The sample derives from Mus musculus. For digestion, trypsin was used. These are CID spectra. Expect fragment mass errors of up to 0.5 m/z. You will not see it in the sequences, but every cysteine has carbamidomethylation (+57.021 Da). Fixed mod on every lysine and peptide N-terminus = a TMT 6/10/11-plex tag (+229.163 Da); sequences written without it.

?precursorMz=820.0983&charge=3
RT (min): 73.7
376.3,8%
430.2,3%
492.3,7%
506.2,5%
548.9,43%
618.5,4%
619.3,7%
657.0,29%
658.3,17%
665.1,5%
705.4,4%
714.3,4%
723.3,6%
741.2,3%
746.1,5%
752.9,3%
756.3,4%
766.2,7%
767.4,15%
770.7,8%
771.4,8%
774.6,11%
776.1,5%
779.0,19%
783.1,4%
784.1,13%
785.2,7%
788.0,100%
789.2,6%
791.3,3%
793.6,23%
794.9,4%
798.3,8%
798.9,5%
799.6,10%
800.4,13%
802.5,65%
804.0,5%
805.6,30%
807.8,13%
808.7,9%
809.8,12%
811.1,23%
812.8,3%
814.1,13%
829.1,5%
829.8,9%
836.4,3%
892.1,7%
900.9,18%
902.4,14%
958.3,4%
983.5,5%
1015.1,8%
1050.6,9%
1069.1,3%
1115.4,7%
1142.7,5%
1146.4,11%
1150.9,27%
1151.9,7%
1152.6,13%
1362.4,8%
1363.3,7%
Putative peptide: EALDEDEDTDISYKK (confidence 99%)
Mods: only the fixed ones | Monoisotopic mass: 2457.2731 Da | Share of listed intensity explained: 29% | Bond coverage: 9 of 14 | Protein: Sodium/bile acid cotransporter 4 (Slc10a4, Q3UEZ8) | Residues: 394-408 | Taxon: Mus musculus | Observed mass: 2457.273 Da | Order not fixed by the main ion series: L3-D4, E7-D8, T9-D10, S12-K14
What each peak is: 376.3 y1; 430.2 b2; 492.3 y4^2; 548.9 y5^2; 657.0 y7^2; 658.3 b4; 779.0 y9^2; 814.1 precursor-H2O^3; 836.4 y10^2; 900.9 y11^2; 902.4 b6; 983.5 y4; 1015.1 y13^2; 1050.6 y14^2; 1146.4 b8; 1362.4 b10; 1363.3 b10 M+1